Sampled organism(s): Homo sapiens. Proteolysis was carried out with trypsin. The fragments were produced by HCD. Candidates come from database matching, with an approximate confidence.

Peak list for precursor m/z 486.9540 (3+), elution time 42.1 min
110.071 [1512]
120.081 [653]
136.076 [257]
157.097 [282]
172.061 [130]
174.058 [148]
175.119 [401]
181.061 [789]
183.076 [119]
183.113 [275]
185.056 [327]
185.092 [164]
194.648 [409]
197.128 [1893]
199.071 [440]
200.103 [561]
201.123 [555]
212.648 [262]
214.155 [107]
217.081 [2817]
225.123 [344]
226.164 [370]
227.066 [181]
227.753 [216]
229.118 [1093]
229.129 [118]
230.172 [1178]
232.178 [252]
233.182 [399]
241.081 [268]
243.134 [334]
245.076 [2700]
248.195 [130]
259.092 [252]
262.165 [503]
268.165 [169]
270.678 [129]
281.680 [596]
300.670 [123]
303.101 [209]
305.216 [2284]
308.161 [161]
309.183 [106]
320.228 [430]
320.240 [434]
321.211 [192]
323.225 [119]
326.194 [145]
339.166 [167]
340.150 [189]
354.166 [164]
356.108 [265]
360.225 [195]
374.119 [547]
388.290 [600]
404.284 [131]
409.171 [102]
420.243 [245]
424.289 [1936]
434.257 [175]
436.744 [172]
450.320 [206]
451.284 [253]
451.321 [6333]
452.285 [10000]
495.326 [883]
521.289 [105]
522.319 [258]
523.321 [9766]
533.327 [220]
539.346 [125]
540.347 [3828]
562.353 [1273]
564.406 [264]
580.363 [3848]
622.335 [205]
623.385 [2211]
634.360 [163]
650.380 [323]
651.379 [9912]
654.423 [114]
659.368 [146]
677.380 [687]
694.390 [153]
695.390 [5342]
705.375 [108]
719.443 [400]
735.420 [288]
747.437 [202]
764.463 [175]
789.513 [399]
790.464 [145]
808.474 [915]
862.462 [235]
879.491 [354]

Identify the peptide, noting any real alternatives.
[TMTpro]-FAQIDEK[TMTpro] - secure

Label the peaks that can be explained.
y1	451.32
y1^2	226.16
y2	580.36
y3	695.39
y4	808.47
b1	452.29
b2	523.32
b3	651.38
b4	764.46
b5	879.49
y2-18	562.35
y2-18^2	281.68
y3-18	677.38
y4-18	790.46
b3-17	634.36
b4-17	747.44
b5-17	862.46
a1	424.29
a2	495.33
a3	623.39
internal-AQ	200.10
internal-ID-28	201.12
internal-DE-28	217.08
internal-DE-18	227.07
internal-ID	229.12
internal-DE	245.08
F immonium	120.08
cleaved tag	305.22

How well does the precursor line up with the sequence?
Referenced to the computed m/z of 486.9531, the error is +1.8 ppm.

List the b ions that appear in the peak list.
b1, b2, b3, b4 and b5.